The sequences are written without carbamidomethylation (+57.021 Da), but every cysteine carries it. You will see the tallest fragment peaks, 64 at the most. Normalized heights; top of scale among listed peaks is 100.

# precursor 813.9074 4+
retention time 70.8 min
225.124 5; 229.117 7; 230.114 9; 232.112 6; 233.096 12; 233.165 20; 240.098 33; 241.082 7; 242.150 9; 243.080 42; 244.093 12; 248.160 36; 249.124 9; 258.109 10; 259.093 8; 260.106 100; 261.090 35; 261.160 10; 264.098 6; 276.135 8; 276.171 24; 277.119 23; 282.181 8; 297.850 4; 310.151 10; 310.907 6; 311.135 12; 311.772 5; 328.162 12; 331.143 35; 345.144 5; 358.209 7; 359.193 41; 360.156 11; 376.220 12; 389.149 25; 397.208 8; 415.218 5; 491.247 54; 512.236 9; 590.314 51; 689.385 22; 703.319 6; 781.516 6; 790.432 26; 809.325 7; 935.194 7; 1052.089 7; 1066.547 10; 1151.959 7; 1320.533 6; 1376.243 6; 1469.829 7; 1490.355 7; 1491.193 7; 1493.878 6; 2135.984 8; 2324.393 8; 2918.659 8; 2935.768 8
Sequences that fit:
1) MQAQFKPLADDLQAQMEQLFQTVVDQTK as its M+1 isotope | more likely than not, 75%
2) MEAQFKPLADDLQAQMEQLFQTVVDQTK | less likely, 10%
Fragment annotation, assuming the first:
ion	m/z
y2 +TK	248.16
y3 +Q	376.22
y4 +D	491.25
y5 +V	590.31
y6 +V	689.39
y7 +T	790.43
b2 +MQ	260.11
b3 +A	331.14
y3-H2O	358.21
y3-NH3	359.19
b2-NH3	243.08
a2	232.11
internal-DL	229.12
internal-QT	230.11
internal-ME-CO	233.10
internal-LF-CO	233.17
internal-EQ-H2O	240.10
internal-LQ	242.15
internal-DQ	244.09
internal-EQ	258.11
internal-ME	261.09
internal-LF	261.16
internal-QF	276.14
internal-FK	276.17
internal-PLA	282.18
internal-QAQ	328.16
internal-QME	389.15
internal-PLAD	397.21
internal-TVVD	415.22
internal-PLADD	512.24

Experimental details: Conditions of this sample: organism: Vibrio anguillarum. Digest: trypsin. Acquired on Q Exactive with HCD.